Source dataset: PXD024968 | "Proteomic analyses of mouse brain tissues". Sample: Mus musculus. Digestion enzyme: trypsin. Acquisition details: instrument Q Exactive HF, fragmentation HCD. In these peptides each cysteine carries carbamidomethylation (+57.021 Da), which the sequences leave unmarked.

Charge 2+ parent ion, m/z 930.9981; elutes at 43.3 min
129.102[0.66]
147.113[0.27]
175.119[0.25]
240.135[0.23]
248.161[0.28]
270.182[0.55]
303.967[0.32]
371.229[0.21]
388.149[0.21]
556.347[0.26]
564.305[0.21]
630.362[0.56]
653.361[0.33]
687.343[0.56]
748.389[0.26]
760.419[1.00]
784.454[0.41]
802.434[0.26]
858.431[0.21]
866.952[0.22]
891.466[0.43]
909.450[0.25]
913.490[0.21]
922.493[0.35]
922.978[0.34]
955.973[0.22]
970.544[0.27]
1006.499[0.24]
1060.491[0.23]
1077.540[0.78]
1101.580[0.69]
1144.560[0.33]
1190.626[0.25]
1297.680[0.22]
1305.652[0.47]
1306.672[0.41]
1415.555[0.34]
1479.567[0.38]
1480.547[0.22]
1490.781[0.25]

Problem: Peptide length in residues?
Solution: A total of 17 residues.

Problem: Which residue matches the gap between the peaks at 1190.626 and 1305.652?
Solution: Peak-to-peak difference 115.026; matches aspartate (D), residue mass 115.027.

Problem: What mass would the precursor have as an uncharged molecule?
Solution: From (m/z − 1.00728) × 2 we get 1859.982 Da.

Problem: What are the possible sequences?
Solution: KELGKDIWMPVTSASAK
Confidence in the match: almost certain

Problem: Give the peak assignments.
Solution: {"129.102": "y1-H2O", "147.113": "y1", "240.135": "b2-H2O", "371.229": "b3", "556.347": "b5", "564.305": "y6", "653.361": "b6-H2O", "760.419": "y8", "784.454": "b7", "802.434": "y15^2+", "858.431": "y16-NH3^2+", "866.952": "y16^2+", "891.466": "y9", "922.493": "precursor-NH3^2+", "970.544": "b8", "1077.540": "y10", "1101.580": "b9", "1190.626": "y11", "1297.680": "b11", "1305.652": "y12", "1490.781": "y14"}

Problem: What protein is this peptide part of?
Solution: Titin (Ttn, A2ASS6), residues 18741 to 18757.

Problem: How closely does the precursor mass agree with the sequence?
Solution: The theoretical m/z is 930.9980, which gives an error of +0.1 ppm.

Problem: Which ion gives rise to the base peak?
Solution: Assignment for m/z 760.419: y8, i.e. the last 8 residues (PVTSASAK), charge 1+.